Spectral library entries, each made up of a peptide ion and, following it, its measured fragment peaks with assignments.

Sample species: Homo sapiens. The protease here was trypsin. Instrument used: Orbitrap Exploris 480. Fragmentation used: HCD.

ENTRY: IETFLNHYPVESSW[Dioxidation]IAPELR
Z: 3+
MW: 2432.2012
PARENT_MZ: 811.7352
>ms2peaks
120.08 93 (imm. F)
129.10 82
130.09 25
136.08 53 (imm. Y)
143.12 23
147.11 26
155.02 14
156.60 14
168.36 16
173.13 33
174.05 38
175.12 60 (y1+)
201.12 32
215.14 95 (a2+)
239.14 16
243.13 49 (b2+)
252.11 22 (int(NH))
257.65 23 (y4++)
262.12 30
272.17 30
458.56 17
497.27 19 (y4-NH3+)
514.29 76 (y4+)
585.33 100 (y5+)
586.32 20 (b5-H2O+)
613.32 23
698.42 58 (y6+)
776.37 26
916.47 21 (y7+)
1003.52 26 (y8+)
1018.50 25 (b8+)
1090.55 40 (y9+)
1096.05 28 (y18++)
1219.58 23 (y10+)
1351.81 23
1415.71 74 (y12+)
2255.76 20
2462.63 20
$$$$
Confidence: fairly high